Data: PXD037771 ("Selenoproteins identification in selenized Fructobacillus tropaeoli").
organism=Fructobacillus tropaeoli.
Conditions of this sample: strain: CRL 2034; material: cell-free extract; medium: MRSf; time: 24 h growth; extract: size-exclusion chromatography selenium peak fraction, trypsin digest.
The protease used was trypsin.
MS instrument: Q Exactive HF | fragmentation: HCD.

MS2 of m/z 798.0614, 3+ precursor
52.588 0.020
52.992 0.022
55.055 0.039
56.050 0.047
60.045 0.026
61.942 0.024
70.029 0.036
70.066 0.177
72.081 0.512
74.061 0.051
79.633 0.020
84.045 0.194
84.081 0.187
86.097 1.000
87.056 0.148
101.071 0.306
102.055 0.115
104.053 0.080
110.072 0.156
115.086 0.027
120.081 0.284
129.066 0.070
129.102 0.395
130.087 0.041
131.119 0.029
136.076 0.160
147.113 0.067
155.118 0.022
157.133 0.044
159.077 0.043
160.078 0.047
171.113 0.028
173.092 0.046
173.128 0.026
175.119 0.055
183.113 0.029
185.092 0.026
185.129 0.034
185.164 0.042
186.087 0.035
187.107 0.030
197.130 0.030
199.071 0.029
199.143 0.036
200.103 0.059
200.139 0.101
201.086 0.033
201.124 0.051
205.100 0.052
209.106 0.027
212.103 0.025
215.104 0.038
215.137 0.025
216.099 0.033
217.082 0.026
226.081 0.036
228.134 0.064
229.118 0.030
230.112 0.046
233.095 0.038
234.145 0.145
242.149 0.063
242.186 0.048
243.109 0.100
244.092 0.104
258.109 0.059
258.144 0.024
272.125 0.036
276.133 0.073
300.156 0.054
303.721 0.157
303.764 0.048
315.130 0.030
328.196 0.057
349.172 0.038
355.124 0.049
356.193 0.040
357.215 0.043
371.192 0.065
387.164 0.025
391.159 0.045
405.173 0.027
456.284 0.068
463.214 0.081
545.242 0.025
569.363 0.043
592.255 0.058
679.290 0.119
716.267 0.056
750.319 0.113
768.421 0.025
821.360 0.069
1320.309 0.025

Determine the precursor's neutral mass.
Computed: 2391.162 Da. Method: (m/z − 1.00728) × 3.

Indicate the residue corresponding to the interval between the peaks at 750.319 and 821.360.
The spacing comes out at 71.041. That corresponds to alanine (A), residue mass 71.037.

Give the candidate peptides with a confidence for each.
IKDVLNEFQENLQAASENDSK, probability 0.99

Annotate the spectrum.
60.045 [immonium S] | 72.081 [immonium V] | 74.061 [y1++] | 84.045 [immonium E-H2O] | 84.081 [immonium K-NH3] | 86.097 [immonium L/I] | 87.056 [immonium N] | 101.071 [immonium Q] | 102.055 [immonium E] | 120.081 [immonium F] | 129.102 [y1-H2O] | 130.087 [y1-NH3] | 147.113 [y1] | 212.103 [AAS-H2O internal] | 230.112 [AAS internal] | 234.145 [y2] | 242.186 [b2] | 349.172 [y3] | 356.193 [NLQ internal] | 357.215 [b3] | 391.159 [NEF internal] | 456.284 [b4] | 463.214 [y4] | 569.363 [b5] | 592.255 [y5] | 679.290 [y6] | 750.319 [y7] | 821.360 [y8]

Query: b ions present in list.
b2, b3, b4 and b5.

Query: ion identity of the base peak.
The ion immonium L/I gives the peak at m/z 86.097; it corresponds to the immonium ion of leucine or isoleucine.

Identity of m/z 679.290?
m/z: 679.290 | Ion: y6 | Description: the last 6 residues (SENDSK), charge 1+

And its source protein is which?
Replicative DNA helicase (FTRO_0080350, A0A3F3H2H5), residues 169 to 189.